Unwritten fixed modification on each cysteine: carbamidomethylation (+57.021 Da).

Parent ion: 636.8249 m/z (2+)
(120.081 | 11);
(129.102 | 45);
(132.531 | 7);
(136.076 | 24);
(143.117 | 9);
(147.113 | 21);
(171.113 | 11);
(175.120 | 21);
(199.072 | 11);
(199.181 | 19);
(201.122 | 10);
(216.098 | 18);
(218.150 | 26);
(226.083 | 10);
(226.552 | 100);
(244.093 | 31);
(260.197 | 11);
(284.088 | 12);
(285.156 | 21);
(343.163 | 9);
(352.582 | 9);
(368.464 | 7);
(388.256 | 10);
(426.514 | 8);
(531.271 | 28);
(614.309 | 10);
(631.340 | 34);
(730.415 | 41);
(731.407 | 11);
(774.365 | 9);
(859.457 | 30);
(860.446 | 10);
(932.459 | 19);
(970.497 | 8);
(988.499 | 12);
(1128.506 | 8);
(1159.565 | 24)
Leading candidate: LGNEEVQDAVAK
Estimated confidence: 99%
PTMs: none
Calculated mass: 1271.6357 Da
Precursor error: -0.4 ppm
Share of listed intensity explained: 45%
Backbone bonds with an ion: 9 of 11
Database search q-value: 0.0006
Order not shown by the fragments: Q7-D8, A9-V10
Fragment matches: y1-H2O+ 129.102, a2+ 143.117, y1+ 147.113, b2+ 171.113, y2-NH3+ 201.122, y2+ 218.150, b3+ 285.156, int(VQD) 343.163, y4+ 388.256, y6-NH3+ 614.309, y6+ 631.340, y7+ 730.415, y8+ 859.457, y9-H2O+ 970.497, y9+ 988.499, y11+ 1159.565

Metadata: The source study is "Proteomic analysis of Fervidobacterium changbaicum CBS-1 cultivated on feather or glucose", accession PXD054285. This sample is of Fervidobacterium changbaicum origin. Conditions of this sample: strain: CBS-1; genome: CP026721. The proteins had been digested by trypsin. Spectra were acquired on Orbitrap Exploris 480.